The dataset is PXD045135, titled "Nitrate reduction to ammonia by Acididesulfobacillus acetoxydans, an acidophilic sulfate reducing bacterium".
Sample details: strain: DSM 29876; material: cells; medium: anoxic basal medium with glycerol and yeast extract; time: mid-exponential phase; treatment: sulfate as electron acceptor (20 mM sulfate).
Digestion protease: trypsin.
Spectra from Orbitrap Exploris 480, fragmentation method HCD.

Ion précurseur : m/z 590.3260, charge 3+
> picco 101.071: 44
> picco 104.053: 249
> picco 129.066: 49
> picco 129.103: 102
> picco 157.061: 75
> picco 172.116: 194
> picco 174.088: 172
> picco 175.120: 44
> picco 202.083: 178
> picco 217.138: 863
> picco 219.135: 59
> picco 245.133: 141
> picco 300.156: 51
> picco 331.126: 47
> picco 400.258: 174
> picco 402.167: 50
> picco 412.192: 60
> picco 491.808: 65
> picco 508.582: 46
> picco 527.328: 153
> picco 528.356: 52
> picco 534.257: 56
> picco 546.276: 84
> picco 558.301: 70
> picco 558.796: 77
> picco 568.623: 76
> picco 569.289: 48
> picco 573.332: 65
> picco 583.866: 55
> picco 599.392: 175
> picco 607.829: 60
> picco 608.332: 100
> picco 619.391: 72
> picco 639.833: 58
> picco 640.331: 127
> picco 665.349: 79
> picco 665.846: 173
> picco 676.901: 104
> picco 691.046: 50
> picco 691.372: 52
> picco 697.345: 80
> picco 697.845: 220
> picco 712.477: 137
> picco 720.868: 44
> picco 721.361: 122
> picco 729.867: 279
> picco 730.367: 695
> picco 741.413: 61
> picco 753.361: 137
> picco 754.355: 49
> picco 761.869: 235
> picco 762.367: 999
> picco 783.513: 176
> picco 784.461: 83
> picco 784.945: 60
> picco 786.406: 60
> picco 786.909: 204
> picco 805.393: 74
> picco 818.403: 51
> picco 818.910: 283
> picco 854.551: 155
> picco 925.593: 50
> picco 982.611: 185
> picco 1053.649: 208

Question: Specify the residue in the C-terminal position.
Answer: Lysine, i.e. K.

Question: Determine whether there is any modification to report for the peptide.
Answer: Negative.

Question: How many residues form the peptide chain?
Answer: The peptide is 19 residues long.

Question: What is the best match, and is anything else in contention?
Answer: NSSQDAIAGAAAIAKPGVK
Probability: 99%
Runners-up: -

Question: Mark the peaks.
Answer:
1053.649: y12
982.611: y11
202.083: b2
783.513: y8
599.392: y6
400.258: y4
174.088: a2
854.551: y9
527.328: y12²⁺
712.477: y7
676.901: y15²⁺
129.103: y1-H2O
619.391: y14²⁺
491.808: y11²⁺
583.866: y13²⁺
528.356: y5
300.156: int DAI
402.167: int SQDA
925.593: y10
331.126: int SQD
101.071: imm. Q